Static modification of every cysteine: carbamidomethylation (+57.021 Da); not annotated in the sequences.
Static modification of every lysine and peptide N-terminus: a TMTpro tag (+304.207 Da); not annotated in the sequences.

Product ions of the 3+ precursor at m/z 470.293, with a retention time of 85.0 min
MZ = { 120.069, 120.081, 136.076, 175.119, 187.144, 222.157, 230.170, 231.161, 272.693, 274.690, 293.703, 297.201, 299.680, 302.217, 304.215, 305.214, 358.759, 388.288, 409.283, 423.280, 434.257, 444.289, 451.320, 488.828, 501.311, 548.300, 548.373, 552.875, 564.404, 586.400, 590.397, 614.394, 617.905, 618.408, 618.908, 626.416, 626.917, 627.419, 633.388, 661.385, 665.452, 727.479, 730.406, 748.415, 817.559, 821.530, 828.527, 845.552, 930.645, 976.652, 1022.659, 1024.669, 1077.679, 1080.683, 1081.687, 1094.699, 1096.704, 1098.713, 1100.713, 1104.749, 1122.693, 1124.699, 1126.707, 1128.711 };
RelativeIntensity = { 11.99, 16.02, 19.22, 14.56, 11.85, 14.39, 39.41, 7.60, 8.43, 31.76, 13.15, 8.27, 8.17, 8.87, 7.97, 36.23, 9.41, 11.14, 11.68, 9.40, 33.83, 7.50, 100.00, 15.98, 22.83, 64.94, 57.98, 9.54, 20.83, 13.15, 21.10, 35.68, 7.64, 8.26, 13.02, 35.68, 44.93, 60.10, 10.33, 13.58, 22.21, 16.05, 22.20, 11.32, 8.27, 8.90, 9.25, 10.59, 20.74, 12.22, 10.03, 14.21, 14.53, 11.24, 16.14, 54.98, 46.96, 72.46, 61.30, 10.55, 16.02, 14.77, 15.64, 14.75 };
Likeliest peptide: ENISLPK (confidence 90%) / ENISIPK (confidence 5%)
Mods: only the fixed ones | Theoretical neutral mass: 1407.8583 Da | Neutral mass: 1407.857 Da
Ion assignments for the leading candidate:
274.690 y2 2+
305.214 cleaved tag
434.257 b1
451.320 y1
548.300 b2
548.373 y2
633.388 a3
661.385 b3
730.406 b4-H2O
748.415 b4

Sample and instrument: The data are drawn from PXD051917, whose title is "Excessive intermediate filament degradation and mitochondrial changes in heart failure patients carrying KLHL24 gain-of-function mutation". Species: Homo sapiens. Enzyme: trypsin. Spectra were acquired by HCD fragmentation; the instrument was Orbitrap Exploris 480.